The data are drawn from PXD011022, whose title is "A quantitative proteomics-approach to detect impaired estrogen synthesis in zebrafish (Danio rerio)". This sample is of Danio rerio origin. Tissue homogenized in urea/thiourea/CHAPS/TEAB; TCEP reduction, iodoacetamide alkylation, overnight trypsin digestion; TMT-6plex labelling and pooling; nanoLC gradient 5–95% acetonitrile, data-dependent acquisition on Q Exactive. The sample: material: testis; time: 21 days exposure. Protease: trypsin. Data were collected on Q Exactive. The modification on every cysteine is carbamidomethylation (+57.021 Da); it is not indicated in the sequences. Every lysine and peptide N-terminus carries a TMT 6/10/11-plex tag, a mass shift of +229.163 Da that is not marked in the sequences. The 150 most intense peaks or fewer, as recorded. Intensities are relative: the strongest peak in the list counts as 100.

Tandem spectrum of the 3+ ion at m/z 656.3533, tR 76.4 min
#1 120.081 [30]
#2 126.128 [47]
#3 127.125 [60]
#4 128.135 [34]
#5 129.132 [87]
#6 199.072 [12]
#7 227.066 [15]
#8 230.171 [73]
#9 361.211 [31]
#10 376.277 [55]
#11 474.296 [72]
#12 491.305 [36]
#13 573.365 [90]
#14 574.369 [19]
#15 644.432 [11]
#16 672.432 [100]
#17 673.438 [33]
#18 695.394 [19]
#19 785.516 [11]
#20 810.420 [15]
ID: MIVVIEDQDGFDK 99%
Formula: C82[13C]8H145N17[15N]2O27S; Error: -5.4 ppm; Backbone bonds with an ion: 9 of 12; From protein: Thioredoxin (txna, Q7ZUI4); Order not shown by the fragments: E6-Q8, G10-F11
Annotated peaks:
b4 672.432
b3 573.365
tag reporter 129.132
tag ion 230.171
b2 474.296
tag reporter 127.125
y1 376.277
tag reporter 126.128
y2 491.305
tag reporter 128.135
b4 isotope 673.438
b1 361.211
imm(F) 120.081
b3 isotope 574.369
y4 695.394
y5 810.420
b5 785.516